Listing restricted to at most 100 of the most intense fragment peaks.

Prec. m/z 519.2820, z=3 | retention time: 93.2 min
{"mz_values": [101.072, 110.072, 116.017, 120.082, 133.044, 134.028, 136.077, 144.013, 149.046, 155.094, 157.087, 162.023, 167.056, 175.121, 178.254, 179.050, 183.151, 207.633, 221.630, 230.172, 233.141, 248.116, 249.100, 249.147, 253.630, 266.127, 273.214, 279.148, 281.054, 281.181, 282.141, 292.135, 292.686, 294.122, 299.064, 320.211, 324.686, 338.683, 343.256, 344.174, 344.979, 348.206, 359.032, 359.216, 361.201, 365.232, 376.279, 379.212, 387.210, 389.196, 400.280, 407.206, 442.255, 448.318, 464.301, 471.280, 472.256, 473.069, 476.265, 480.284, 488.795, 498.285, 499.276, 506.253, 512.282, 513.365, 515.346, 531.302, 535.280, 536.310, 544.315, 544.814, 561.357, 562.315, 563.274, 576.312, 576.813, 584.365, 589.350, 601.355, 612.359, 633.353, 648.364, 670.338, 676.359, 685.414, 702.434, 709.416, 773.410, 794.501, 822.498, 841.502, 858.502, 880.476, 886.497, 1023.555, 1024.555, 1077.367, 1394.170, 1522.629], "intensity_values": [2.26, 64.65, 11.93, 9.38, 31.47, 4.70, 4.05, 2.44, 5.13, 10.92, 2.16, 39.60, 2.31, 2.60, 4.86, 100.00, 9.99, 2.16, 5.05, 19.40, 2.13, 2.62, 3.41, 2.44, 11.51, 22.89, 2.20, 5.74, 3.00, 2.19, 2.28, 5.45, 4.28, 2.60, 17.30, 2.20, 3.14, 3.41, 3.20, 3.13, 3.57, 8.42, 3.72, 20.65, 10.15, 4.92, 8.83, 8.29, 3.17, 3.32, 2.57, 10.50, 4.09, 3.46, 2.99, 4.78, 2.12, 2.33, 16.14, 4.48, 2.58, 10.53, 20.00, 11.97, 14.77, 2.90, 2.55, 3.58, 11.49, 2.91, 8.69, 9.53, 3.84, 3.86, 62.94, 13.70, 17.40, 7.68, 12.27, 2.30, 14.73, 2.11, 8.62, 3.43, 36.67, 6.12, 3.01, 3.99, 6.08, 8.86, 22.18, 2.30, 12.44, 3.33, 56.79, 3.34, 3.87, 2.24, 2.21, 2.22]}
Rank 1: (+229.16)-EM(+15.99)GLPIHQLIC(+57.02) - 99%
Mods: a TMT 6/10/11-plex tag on the N-terminus, oxidation on M2 and carbamidomethylation on C11 | Chemical formula: C65[13C]4H115N16[15N]O19S2 | Monoisotopic mass: 1554.8101 Da | Explained intensity: 65% | Backbone bonds with an ion: 10 of 10 | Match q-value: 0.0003 | Protein's organism: Desulfitobacterium hafniense
Ion assignments: 179.050 [y1+]; 292.135 [y2+]; 670.338 [y5+]; 880.476 [y7+]; 359.216 [b1+]; 506.253 [b2+]; 563.274 [b3+]; 676.359 [b4+]; 773.410 [b5+]; 886.497 [b6+]; 1023.555 [b7+]; 512.282 [b7++]; 576.312 [b8++]; 387.210 [y3-H2O+]; 442.255 [b2-CH4SO+]; 499.276 [b3-CH4SO+]; 612.359 [b4-CH4SO+]; 709.416 [b5-CH4SO+]; 822.498 [b6-CH4SO+]; 535.280 [a3+]; 648.364 [a4+]; 858.502 [a6+]; 266.127 [int(HQ)]; 348.206 [int(PIH)]; 379.212 [int(IHQ)]; 476.265 [int(PIHQ)]; 589.350 [int(PIHQL)]; 702.434 [int(PIHQLI)]; 101.072 [immonium Q]; 110.072 [immonium H]; 133.044 [immonium C(cam)]; 230.172 [tag ion]; 576.813 [b8++ 13C]; 1024.555 [b7+ 13C]

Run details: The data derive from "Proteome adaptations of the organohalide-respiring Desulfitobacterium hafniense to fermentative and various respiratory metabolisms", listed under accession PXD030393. Species of origin: Desulfitobacterium hafniense DCB-2. The sample: strain: DCB-2; material: cells; extract: OFF-Gel peptide fraction; fraction: 04. Proteins were subjected to digestion with trypsin. Data were collected with HCD fragmentation on Orbitrap Fusion Lumos.